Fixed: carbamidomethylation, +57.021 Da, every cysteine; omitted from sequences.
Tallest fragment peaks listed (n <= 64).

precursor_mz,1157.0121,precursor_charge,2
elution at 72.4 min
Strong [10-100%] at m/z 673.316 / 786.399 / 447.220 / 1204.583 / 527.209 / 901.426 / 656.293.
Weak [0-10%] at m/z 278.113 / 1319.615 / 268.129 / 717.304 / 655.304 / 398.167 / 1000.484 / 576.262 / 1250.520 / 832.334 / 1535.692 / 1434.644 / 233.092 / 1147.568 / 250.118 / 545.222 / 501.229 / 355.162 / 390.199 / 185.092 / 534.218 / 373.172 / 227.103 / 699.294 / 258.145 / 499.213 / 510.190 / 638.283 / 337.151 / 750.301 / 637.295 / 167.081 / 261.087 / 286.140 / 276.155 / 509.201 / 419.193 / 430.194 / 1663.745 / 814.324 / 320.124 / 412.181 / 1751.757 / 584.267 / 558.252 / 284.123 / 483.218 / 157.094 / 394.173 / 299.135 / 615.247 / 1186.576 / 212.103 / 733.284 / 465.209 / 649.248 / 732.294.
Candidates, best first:
  YNPSTSGATDN[+0.9840]GFVDIPEGNEK - high
Modifications: deamidation on N11 | Chemical formula: C98H145N25O40 | Theoretical neutral mass: 2312.0081 Da | Backbone bonds with an ion: 14 of 21 | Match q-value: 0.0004 | From protein: Peptidase C1A papain C-terminal domain-containing protein (g.39056, A0A1B6FI67) | Observed mass: 2312.010 Da | Order not shown by the fragments: Y1-N2, P3-S6, G7-A8, F13-V14, E21-K22
Ion assignments:
167.081 → int. PS-H2O
185.092 → int. PS
212.103 → int. NP
227.103 → int. PE
250.118 → a2
258.145 → y2-H2O
261.087 → b2-NH3
268.129 → int. PST-H2O
276.155 → y2
278.113 → b2
284.123 → int. PEG
286.140 → int. PST
299.135 → int. NPS
320.124 → int. N[+0.9840]GF
373.172 → y3-NH3
390.199 → y3
398.167 → int. PEGN
419.193 → int. N[+0.9840]GFV
430.194 → y4-NH3
447.220 → y4
501.229 → int. PSTSGA
527.209 → int. PEGNE
558.252 → y5-H2O
576.262 → y5
655.304 → y6-H2O
656.293 → y6-NH3
673.316 → y6
786.399 → y7
901.426 → y8
1147.568 → y10
1186.576 → y11-H2O
1204.583 → y11
1319.615 → y12
1434.644 → y13
1535.692 → y14
1663.745 → y16

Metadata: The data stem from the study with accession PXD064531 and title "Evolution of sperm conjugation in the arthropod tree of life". Protein cleavage by trypsin. Data were collected on Orbitrap Fusion Lumos.